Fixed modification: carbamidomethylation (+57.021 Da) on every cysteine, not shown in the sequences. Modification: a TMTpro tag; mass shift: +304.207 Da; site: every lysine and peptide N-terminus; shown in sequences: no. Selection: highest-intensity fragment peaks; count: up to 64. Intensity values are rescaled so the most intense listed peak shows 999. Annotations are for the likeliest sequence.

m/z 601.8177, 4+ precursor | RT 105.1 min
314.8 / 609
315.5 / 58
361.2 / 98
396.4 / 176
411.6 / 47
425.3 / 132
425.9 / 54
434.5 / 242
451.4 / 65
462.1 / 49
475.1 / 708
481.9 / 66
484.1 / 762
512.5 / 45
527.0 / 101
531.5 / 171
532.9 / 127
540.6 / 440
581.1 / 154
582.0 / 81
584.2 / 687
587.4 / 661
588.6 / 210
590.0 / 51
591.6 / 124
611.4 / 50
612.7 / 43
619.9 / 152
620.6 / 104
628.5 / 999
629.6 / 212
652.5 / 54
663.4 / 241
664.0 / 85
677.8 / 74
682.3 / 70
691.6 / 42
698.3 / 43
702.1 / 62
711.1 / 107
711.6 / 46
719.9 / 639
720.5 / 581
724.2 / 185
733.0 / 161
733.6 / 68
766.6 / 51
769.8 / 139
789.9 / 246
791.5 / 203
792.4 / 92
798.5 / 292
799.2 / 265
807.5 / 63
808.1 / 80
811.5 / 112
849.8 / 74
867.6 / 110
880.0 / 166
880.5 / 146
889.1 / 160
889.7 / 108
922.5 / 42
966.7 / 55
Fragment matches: 361.2 -> y3, 531.5 -> y5, 628.5 -> y6, 314.8 -> y6 2+, 791.5 -> y7, 396.4 -> y7 2+, 922.5 -> y8, 512.5 -> y9 2+, 591.6 -> y11 2+, 619.9 -> y12 2+, 663.4 -> y13 2+, 719.9 -> y14 2+, 769.8 -> y15 2+, 652.5 -> b3, 766.6 -> b4, 867.6 -> b5, 966.7 -> b6, 484.1 -> b6 2+, 540.6 -> b7 2+, 584.2 -> b8 2+, 691.6 -> b11 2+, 807.5 -> b13 2+, 889.1 -> b14 2+, 733.0 -> b12-H2O 2+, 629.6 -> y6 13C, 792.4 -> y7 13C
ID: LYANTVLSGGTTMYPGIADR
Confidence: 50%
Not ruled out: LYANTVLSGGTTMYPGLADR (50%)
These differ only by I and L, which have the same mass.

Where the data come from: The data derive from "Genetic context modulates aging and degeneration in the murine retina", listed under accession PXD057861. Sample from Mus musculus. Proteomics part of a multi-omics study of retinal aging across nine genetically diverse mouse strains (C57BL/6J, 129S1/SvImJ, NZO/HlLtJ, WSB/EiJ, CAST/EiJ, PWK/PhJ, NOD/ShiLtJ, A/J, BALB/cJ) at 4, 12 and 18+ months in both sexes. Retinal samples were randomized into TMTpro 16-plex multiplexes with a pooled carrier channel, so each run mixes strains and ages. Peptides were generated by digestion with trypsin. Spectra from Orbitrap Eclipse, fragmentation method CID. Fragment tolerance: 0.5 m/z.